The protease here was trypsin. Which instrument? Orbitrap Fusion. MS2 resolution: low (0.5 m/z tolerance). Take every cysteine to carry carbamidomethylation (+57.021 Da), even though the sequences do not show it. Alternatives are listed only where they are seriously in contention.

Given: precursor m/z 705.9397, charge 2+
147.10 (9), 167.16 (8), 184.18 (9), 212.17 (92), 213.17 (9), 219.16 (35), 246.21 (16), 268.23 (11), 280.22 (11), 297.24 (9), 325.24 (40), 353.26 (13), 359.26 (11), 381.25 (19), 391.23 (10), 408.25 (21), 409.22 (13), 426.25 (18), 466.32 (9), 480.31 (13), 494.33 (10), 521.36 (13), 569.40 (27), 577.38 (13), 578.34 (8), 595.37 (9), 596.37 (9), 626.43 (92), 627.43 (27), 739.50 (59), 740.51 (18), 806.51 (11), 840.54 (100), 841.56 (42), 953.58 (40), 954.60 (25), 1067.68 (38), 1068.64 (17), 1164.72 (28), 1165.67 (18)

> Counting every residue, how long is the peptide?
13 residues in total.

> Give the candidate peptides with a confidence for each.
1) FVPNITIGPLIVK | very high

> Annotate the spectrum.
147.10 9 y1
167.16 8 unassigned
184.18 9 unassigned
212.17 92 unassigned
213.17 9 unassigned
219.16 35 a2
246.21 16 y2
268.23 11 unassigned
280.22 11 unassigned
297.24 9 unassigned
325.24 40 unassigned
353.26 13 unassigned
359.26 11 y3
381.25 19 unassigned
391.23 10 unassigned
408.25 21 unassigned
409.22 13 unassigned
426.25 18 unassigned
466.32 9 unassigned
480.31 13 unassigned
494.33 10 unassigned
521.36 13 unassigned
569.40 27 y5
577.38 13 unassigned
578.34 8 unassigned
595.37 9 unassigned
596.37 9 unassigned
626.43 92 y6
627.43 27 y6 M+1
739.50 59 y7
740.51 18 y7 M+1
806.51 11 unassigned
840.54 100 y8
841.56 42 y8 M+1
953.58 40 y9
954.60 25 y9 M+1
1067.68 38 y10
1068.64 17 y10 M+1
1164.72 28 y11
1165.67 18 unassigned

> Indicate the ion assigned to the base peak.
m/z 840.54 is assigned as y8, that is, the last 8 residues (TIGPLIVK), charge 1+.

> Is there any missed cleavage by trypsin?
Count: 0.

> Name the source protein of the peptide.
Ribulose-phosphate 3-epimerase (rpe, Q111M3), residues 47 to 59.